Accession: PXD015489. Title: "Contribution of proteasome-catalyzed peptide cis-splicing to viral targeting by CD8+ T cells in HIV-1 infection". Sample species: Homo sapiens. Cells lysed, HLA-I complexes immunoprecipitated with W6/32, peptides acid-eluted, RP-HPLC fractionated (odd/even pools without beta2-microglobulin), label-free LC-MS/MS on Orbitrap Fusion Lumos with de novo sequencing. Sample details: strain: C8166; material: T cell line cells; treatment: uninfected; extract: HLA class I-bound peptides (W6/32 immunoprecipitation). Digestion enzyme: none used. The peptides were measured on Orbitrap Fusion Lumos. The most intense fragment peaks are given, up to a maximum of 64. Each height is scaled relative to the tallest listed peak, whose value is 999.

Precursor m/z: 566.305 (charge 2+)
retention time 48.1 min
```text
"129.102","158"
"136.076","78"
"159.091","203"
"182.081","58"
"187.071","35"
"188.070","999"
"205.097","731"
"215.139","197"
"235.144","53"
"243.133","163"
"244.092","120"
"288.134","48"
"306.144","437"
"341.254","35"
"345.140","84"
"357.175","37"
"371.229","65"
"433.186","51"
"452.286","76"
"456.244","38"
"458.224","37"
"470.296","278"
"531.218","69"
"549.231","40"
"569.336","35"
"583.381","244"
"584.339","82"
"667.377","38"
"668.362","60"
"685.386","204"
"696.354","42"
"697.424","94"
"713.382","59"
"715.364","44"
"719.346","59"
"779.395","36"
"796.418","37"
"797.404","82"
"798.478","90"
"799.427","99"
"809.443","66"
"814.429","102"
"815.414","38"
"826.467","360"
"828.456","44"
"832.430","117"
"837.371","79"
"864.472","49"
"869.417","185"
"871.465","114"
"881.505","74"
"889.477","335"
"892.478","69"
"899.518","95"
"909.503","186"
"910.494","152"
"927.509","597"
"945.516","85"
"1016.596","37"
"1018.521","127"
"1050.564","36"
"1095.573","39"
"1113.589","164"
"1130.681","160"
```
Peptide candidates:
1. LEKVINETW, confident, 99%
Molecular formula: C52H82N12O16 | Backbone bonds with an ion: 8 of 8 | Order not fixed by the main ion series: none
Peak labels:
```text
"129.102","158" = unassigned
"136.076","78" = unassigned
"159.091","203" = Imm-W
"182.081","58" = unassigned
"187.071","35" = unassigned
"188.070","999" = unassigned
"205.097","731" = y1
"215.139","197" = a2
"235.144","53" = unassigned
"243.133","163" = b2
"244.092","120" = int NE
"288.134","48" = y2-H2O
"306.144","437" = y2
"341.254","35" = int KVI
"345.140","84" = int NET
"357.175","37" = int INE
"371.229","65" = b3
"433.186","51" = unassigned
"452.286","76" = b4-H2O
"456.244","38" = int VINE
"458.224","37" = int INET
"470.296","278" = b4
"531.218","69" = y4-H2O
"549.231","40" = y4
"569.336","35" = unassigned
"583.381","244" = b5
"584.339","82" = unassigned
"667.377","38" = unassigned
"668.362","60" = unassigned
"685.386","204" = unassigned
"696.354","42" = unassigned
"697.424","94" = b6
"713.382","59" = unassigned
"715.364","44" = unassigned
"719.346","59" = unassigned
"779.395","36" = unassigned
"796.418","37" = unassigned
"797.404","82" = unassigned
"798.478","90" = unassigned
"799.427","99" = unassigned
"809.443","66" = b7-NH3
"814.429","102" = unassigned
"815.414","38" = unassigned
"826.467","360" = b7
"828.456","44" = unassigned
"832.430","117" = unassigned
"837.371","79" = unassigned
"864.472","49" = unassigned
"869.417","185" = unassigned
"871.465","114" = y7-H2O
"881.505","74" = unassigned
"889.477","335" = y7
"892.478","69" = unassigned
"899.518","95" = a8
"909.503","186" = b8-H2O
"910.494","152" = b8-NH3
"927.509","597" = b8
"945.516","85" = unassigned
"1016.596","37" = unassigned
"1018.521","127" = y8
"1050.564","36" = unassigned
"1095.573","39" = unassigned
"1113.589","164" = unassigned
"1130.681","160" = unassigned
```